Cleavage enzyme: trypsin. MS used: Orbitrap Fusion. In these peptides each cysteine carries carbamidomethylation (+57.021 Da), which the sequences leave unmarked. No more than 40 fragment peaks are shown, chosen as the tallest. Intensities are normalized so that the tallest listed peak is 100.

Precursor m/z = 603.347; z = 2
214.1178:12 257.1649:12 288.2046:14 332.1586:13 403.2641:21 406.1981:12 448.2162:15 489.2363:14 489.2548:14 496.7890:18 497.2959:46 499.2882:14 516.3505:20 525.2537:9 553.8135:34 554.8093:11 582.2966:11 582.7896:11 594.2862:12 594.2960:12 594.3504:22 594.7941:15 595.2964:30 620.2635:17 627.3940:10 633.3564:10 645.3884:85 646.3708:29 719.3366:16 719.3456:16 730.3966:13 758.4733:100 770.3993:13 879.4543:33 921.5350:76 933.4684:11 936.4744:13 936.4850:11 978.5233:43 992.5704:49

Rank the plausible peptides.
GGVAYIEIQKK
Probability: 0.99

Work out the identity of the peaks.
ion	m/z
b3	214.1178
y3	403.2641
YIE internal	406.1981
b5	448.2162
y8(2+)	496.7890
EIQK internal	499.2882
y4	516.3505
y5	645.3884
y6	758.4733
y7	921.5350
y8	992.5704